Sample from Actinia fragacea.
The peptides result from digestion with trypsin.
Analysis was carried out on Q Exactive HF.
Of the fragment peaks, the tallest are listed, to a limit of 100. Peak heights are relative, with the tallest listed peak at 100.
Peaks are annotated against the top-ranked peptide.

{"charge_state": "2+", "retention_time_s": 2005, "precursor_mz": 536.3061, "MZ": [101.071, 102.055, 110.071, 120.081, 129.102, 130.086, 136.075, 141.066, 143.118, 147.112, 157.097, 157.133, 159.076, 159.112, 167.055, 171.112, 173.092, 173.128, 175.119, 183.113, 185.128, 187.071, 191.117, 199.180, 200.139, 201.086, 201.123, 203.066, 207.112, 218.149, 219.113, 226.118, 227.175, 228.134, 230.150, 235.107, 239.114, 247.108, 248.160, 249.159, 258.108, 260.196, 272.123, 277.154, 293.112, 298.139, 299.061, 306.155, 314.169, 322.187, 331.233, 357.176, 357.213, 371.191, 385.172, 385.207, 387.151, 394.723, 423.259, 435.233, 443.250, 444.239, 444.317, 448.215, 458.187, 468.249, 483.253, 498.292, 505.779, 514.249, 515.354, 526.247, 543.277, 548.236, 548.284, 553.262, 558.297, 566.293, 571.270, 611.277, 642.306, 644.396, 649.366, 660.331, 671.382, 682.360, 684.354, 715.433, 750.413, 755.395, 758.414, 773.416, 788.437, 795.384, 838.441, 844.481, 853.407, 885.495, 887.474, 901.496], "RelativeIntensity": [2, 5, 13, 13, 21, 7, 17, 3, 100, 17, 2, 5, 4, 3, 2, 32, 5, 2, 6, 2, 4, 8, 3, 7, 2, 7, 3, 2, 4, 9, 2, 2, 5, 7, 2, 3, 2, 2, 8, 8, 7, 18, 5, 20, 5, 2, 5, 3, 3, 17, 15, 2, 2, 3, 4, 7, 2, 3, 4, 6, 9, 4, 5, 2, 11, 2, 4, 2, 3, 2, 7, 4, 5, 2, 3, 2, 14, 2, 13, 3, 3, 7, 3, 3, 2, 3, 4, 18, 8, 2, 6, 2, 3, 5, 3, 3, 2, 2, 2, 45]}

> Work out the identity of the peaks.
* 102.055 = imm E
* 129.102 = y1-H2O
* 130.086 = y1-NH3
* 143.118 = a2
* 147.112 = y1
* 171.112 = b2
* 200.139 = a3
* 201.123 = y2-NH3
* 218.149 = y2
* 228.134 = b3
* 258.108 = int. GEA
* 272.123 = int. AEA
* 314.169 = int. EAI
* 331.233 = y3
* 357.176 = b4
* 385.207 = int. AEAI
* 387.151 = int. GEAE
* 444.317 = y4
* 515.354 = y5
* 644.396 = y6
* 715.433 = y7
* 844.481 = y8
* 901.496 = y9

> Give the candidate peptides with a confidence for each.
AVGEAEAIIAK 0.99